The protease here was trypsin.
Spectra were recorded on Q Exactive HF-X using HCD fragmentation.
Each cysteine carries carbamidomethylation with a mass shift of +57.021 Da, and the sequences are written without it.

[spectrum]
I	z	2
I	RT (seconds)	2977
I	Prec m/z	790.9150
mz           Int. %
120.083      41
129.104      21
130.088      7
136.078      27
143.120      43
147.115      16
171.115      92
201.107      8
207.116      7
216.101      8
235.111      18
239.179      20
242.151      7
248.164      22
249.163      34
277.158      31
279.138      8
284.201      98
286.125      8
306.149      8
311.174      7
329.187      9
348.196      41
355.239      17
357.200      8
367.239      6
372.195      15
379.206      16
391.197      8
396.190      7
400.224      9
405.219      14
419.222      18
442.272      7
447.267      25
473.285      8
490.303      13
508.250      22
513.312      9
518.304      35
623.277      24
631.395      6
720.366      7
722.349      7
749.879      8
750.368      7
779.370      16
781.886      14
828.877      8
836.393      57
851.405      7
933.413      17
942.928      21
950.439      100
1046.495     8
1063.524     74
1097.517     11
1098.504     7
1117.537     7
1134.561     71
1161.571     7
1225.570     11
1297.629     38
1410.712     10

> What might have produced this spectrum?
#1 AVLYAINGGVDEMTK [99%]

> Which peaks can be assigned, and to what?
y1 +K 147.115
y2 +T 248.164
y3 +M 379.206
y4 +E 508.250
y5 +D 623.277
y6 +V 722.349
y7 +G 779.370
y8 +G 836.393
y9 +N 950.439
y10 +I 1063.524
y11 +A 1134.561
y12 +Y 1297.629
y13 +L 1410.712
b2 +AV 171.115
b3 +L 284.201
b4 +Y 447.267
b5 +A 518.304
b6 +I 631.395
y1-H2O 129.104
y1-NH3 130.088
y9-NH3 933.413
y10-NH3 1046.495
y11-NH3 1117.537
a2 143.120
int YA-CO 207.116
int YA 235.111
int LY-CO 249.163
int LY 277.158
int LYA 348.196
Imm-Y 136.078
Likely co-fragmented peptide: QAGVGAM(ox)VMSEISER (2+, m/z 790.88): y3 391.197, y6 720.366, y7 851.405, y9 1097.517, y11 1225.570